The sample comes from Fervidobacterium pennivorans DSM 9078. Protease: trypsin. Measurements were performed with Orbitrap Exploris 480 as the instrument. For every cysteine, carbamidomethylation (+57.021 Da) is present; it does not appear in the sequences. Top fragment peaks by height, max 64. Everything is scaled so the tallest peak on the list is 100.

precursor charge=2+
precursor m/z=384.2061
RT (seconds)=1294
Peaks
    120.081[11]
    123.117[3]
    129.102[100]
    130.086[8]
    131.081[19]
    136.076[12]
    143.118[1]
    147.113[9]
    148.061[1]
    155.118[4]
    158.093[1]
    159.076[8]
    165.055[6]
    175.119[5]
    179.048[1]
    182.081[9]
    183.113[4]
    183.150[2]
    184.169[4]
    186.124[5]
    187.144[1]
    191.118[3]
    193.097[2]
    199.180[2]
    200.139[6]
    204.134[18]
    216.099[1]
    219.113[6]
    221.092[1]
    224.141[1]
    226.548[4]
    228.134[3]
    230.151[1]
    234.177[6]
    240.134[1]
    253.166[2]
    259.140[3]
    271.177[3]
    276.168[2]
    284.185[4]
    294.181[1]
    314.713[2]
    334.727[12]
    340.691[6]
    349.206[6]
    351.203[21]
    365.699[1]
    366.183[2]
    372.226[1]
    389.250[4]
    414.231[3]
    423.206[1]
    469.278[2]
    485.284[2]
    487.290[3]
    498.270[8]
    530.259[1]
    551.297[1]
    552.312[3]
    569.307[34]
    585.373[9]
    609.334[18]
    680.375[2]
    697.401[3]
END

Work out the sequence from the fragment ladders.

The precursor at m/z 384.2061, charge 2+, has a neutral mass of 766.398 Da.

y series, read from the C-terminus, starting from water plus a proton (19.018):
y1 175.119: +156.101 = R
y2 276.168: +101.049 = T
y3 389.250: +113.082 = L/I
y4 552.312: +163.062 = Y
y5 609.334: +57.022 = G
y6 680.375: +71.041 = A
MH+ - last y ion: 87.03 = S

With a proton (1.007) as the starting point, the b ladder from the N-terminus reads:
b2 159.076: +158.069 = maybe A + S, or G + T; order not shown
b3 216.099: +57.023 = G

The matched peptide reads SAGYLTR and has a calculated mass of 766.397 Da. These steps cannot tell L from I.

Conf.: 99%
Peak assignments: a2 131.081, y5 609.334, Imm-Y 136.076, b2 159.076, y6^2 340.691, y1 175.119, y3 389.250, y2-NH3 259.140, y4 552.312, y6 680.375, y2 276.168, b3 216.099, y1-NH3 158.093, y3-NH3 372.226